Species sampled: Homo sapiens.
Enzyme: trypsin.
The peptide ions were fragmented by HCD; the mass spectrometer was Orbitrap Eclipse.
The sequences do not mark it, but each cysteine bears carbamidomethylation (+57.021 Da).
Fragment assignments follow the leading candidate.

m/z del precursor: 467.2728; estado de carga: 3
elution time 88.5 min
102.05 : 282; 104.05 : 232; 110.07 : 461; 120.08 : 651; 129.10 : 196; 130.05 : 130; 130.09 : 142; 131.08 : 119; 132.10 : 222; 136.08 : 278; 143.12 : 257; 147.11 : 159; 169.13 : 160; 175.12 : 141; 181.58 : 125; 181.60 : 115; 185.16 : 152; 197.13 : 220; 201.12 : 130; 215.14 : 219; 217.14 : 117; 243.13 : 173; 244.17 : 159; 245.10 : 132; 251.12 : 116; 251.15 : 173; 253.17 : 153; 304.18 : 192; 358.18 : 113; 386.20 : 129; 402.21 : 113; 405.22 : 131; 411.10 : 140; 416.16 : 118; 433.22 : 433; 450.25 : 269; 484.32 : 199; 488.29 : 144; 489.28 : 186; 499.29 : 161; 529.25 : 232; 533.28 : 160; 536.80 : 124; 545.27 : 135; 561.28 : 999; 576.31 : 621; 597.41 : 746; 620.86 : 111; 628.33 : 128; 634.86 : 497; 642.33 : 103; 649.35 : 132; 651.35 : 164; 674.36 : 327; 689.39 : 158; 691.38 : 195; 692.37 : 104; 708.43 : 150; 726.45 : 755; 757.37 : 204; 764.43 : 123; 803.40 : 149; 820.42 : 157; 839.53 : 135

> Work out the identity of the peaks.
102.05: immonium E; 120.08: immonium F; 132.10: y1+; 169.13: int. PV-CO; 197.13: int. PV; 215.14: int. LE-CO; 243.13: int. LE; 304.18: b2+; 402.21: b6++; 405.22: a3+; 433.22: b3+; 484.32: y4+; 533.28: a4+; 536.80: b8++; 561.28: b4+; 597.41: y5+; 634.86: b10++; 674.36: b5+; 708.43: y6-H2O+; 726.45: y6+; 803.40: b6+; 839.53: y7+

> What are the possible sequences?
* RFEQLELRPVL | 0.99

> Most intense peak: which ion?
m/z 561.28 is labelled b4+, which refers to the first 4 residues (RFEQ), charge 1+.

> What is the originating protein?
Complement C4-A (C4A, P0C0L4), residues 845 to 855; the same sequence is also encoded elsewhere (other genes: 1).